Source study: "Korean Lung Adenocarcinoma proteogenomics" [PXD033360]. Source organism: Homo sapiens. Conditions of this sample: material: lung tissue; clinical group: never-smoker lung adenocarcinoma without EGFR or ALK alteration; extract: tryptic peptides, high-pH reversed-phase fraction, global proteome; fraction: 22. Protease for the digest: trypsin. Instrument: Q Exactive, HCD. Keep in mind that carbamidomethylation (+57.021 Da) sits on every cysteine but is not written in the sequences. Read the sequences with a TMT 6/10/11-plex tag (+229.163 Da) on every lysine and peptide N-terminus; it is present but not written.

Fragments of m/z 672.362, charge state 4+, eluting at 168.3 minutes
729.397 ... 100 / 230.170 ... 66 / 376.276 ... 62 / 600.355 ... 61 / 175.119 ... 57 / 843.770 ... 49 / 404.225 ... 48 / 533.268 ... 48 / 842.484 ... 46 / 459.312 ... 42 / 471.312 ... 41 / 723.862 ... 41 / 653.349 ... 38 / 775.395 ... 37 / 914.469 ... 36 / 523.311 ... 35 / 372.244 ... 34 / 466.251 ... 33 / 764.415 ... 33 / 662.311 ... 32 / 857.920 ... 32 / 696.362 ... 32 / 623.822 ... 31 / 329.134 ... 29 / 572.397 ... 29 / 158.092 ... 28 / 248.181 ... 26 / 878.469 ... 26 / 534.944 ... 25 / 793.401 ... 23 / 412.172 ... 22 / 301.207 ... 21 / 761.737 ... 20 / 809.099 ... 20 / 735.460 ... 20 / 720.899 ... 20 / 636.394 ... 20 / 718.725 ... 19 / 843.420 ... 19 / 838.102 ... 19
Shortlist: {"AAVEELLERAESVERLEEAASR": 0.99}
Formula: C110[13C]4H193N32[15N]O41
Calculated monoisotopic mass: 2685.4136 Da
Explained intensity: 75%
Backbone bonds with an ion: 17 of 21
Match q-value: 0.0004
Protein match: Tubulin-specific chaperone C (TBCC, Q15814)
Residues: 69-90
Fragment assignments: 158.092 (y1-NH3), 175.119 (y1), 230.170 (intact tag), 301.207 (b1), 372.244 (b2), 404.225 (y4), 466.251 (y8 2+), 471.312 (b3), 533.268 (y5), 534.944 (y14 3+), 600.355 (b4), 623.822 (y11 2+), 653.349 (y17 3+), 662.311 (y6), 696.362 (y18 3+), 718.725 (b17 3+), 720.899 (b11 2+), 723.862 (y13 2+), 729.397 (b5), 761.737 (b18 3+), 764.415 (b12 2+), 775.395 (y7), 793.401 (y14-NH3 2+), 809.099 (b20 3+), 838.102 (b21 3+), 842.484 (b6), 857.920 (y15-NH3 2+), 878.469 (b14 2+), 914.469 (y8-NH3)